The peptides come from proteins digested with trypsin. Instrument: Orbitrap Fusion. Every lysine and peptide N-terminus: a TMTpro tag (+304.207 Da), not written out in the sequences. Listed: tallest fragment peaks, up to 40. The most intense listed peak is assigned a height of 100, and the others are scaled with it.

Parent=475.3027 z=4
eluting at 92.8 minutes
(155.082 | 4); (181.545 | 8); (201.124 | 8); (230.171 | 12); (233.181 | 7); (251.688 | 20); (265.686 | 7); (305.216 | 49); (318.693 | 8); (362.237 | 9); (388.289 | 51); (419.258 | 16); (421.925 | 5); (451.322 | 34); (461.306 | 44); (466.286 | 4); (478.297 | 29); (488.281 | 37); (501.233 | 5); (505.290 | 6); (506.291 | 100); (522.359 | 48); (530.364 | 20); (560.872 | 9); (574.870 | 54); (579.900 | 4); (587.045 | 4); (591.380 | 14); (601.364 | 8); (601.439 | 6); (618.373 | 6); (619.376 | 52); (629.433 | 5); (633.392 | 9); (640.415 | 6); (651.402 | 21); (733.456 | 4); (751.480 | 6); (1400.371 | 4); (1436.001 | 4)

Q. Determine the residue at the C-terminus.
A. Lysine, K.

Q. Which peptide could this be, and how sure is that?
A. GGSLPKVEAK 99%

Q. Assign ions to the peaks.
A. internal SL (201.124); tag ion (305.216); b(1) (362.237); b(2) (419.258); y(1) (451.322); a(3) (478.297); b(3)-H2O (488.281); b(3) (506.291); y(2) (522.359); internal PK (530.364); b(6)^2+ (574.870); a(4) (591.380); b(4)-H2O (601.364); b(4) (619.376); internal PKV (629.433); y(3)-H2O (633.392); y(6)^2+ (640.415); y(3) (651.402)

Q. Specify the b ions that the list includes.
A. b1, b2, b3, b4 and b6.

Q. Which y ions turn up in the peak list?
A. y1, y2, y3 and y6.